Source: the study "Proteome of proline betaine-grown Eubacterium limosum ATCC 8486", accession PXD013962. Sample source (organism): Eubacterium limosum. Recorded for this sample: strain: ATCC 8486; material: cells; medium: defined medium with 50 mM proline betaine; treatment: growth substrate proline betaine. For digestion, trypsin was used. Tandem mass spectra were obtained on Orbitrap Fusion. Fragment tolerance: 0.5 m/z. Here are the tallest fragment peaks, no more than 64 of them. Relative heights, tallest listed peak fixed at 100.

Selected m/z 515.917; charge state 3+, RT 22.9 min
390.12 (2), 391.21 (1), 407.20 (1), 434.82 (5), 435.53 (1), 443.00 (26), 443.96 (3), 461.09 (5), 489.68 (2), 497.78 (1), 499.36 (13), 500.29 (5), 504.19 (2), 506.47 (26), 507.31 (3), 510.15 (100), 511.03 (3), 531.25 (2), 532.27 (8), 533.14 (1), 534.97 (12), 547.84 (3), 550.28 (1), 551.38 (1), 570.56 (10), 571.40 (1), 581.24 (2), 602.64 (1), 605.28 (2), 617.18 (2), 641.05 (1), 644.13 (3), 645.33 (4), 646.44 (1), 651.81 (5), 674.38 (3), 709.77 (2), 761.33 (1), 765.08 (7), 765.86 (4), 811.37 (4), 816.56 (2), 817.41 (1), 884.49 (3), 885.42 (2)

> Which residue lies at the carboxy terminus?
It is lysine (K).

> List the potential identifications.
QDYAAIPIC(+57.02)HETK (prob. 99%)

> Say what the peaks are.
[(674.38, "y5"), (884.49, "y7"), (443.00, "y7²⁺"), (499.36, "y8²⁺"), (534.97, "y9²⁺"), (570.56, "y10²⁺"), (651.81, "y11²⁺"), (531.25, "b5-H2O"), (532.27, "b5-NH3"), (510.15, "precursor-H2O³⁺"), (533.14, "b5-NH3 isotope"), (885.42, "y7 isotope")]

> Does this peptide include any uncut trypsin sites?
The peptide contains none.

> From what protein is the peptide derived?
ABC transporter substrate-binding protein (B2M23_13675, A0AAC9QVZ9), residues 487 to 499.

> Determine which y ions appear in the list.
y5, y7, y8, y9, y10 and y11.

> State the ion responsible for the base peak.
m/z 510.15 is labelled precursor-H2O³⁺, which refers to the whole peptide after loss of water.